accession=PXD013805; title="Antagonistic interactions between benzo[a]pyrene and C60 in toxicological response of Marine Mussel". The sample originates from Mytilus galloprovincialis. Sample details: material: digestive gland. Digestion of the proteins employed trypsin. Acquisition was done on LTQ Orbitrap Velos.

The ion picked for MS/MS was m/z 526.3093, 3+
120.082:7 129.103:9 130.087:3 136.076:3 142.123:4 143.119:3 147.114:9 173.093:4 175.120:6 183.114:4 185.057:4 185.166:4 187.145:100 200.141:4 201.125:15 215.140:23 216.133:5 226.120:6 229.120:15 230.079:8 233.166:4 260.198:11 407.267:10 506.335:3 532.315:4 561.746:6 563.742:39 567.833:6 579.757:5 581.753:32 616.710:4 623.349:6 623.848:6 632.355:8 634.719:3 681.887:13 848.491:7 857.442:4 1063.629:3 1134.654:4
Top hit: TLVEASKDNLVFLK (prob. 0.99)
PTMs: none
Formula: C72H121N17O22
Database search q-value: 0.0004
Order taken from the database: T1-L2, S6-K7, D8-L10
What each peak is:
187.145,a2
215.140,b2
229.120,VE internal
201.125,VE-CO internal
681.887,y12 2+
260.198,y2
407.267,y3
147.114,y1
129.103,y1-H2O
230.079,DN internal
632.355,y11 2+
848.491,y7
120.082,immonium F
623.848,y11-NH3 2+
567.833,y10 2+
623.349,y11-H2O 2+
216.133,SK internal
532.315,y9 2+
1134.654,y10
130.087,y1-NH3
1063.629,y9
506.335,y4